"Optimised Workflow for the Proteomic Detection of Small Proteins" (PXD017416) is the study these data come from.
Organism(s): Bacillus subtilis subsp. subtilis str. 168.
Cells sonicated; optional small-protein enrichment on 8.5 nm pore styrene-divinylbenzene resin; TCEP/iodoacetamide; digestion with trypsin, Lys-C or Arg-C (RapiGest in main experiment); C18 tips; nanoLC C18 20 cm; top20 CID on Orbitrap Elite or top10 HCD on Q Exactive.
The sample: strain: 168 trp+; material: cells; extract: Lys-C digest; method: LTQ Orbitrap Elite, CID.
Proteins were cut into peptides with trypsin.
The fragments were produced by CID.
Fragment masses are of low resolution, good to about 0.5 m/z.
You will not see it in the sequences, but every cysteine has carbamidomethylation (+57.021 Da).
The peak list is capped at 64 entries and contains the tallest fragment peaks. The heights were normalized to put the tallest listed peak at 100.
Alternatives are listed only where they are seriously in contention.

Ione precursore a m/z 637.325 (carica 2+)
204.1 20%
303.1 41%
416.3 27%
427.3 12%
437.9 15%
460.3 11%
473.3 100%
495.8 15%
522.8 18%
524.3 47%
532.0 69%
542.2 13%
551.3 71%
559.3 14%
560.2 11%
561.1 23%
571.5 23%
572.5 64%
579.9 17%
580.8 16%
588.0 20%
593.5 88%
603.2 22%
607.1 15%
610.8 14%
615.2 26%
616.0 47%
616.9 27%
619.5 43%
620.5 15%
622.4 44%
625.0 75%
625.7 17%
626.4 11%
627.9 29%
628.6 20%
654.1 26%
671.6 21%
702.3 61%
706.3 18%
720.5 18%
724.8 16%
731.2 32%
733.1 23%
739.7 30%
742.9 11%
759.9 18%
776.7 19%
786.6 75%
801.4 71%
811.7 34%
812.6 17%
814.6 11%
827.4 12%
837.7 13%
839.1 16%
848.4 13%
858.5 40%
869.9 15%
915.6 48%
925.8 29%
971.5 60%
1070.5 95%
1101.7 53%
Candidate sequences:
1. (carb)-EWEDVVGLVGK: fairly high
Modified residues: carbamylation on the N-terminus | Chemical formula: C57H88N14O19 | Calculated monoisotopic mass: 1272.6350 Da | Share of listed intensity explained: 44% | Protein match: Probable cytosol aminopeptidase (pepA, O32106) | Location: 251-261 | Species: Bacillus subtilis | Precursor neutral mass: 1272.635 Da
Ions assigned:
y2: 204.1
y3: 303.1
y4: 416.3
a3: 460.3
y5: 473.3
y10++: 551.3
y6: 572.5
b4: 603.2
p-H2O++: 628.6
y7: 671.6
b5: 702.3
y8: 786.6
b6: 801.4
b7: 858.5
y9: 915.6
b8: 971.5
b9: 1070.5
y10: 1101.7